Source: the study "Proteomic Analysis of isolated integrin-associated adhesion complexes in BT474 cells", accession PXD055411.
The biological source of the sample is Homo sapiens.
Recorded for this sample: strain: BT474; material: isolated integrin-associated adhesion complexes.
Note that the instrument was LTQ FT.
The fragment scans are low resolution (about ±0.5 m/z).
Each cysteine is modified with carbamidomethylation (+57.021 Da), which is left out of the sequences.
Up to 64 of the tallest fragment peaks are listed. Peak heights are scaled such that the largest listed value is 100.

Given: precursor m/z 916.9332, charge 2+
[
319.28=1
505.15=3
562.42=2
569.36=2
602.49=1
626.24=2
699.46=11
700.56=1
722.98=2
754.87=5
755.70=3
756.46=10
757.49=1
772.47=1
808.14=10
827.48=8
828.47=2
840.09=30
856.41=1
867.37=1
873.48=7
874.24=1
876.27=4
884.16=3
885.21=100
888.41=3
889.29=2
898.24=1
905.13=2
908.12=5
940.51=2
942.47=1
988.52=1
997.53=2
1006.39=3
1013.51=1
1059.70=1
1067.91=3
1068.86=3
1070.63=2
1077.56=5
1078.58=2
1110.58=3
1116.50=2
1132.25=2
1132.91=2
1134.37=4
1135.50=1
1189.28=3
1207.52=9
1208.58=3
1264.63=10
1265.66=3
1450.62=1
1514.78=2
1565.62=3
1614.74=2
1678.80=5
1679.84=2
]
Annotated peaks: 505.15 y5; 699.46 y7; 756.46 y8; 827.48 y9; 997.53 y11; 1110.58 y12; 1207.52 y13; 1264.63 y14; 754.87 y16 2+; 1565.62 y17; 1678.80 y18; 840.09 y18 2+; 888.41 y19 2+; 569.36 b6; 626.24 b7; 1006.39 b11; 1077.56 b12; 1134.37 b13; 808.14 a9; 908.12 precursor-H2O 2+; 700.56 y7 isotope; 757.49 y8 isotope; 828.47 y9 isotope; 1078.58 b12 isotope; 1135.50 b13 isotope; 1208.58 y13 isotope; 1265.66 y14 isotope; 1679.84 y18 isotope
Likeliest peptide: GPP(ox)GPM(ox)GPP(ox)GLAGPPGESGR
Conf.: 0.70
Alternative assignments: GPP(ox)GP(ox)MGPP(ox)GLAGPPGESGR - 0.20; GPP(ox)GPM(ox)GP(ox)PGLAGPPGESGR - 0.05
The peaks do not settle the modification site.
Protein: Collagen alpha-1(I) chain (COL1A1, P02452)
Residues: 995-1014
Protein's organism: Homo sapiens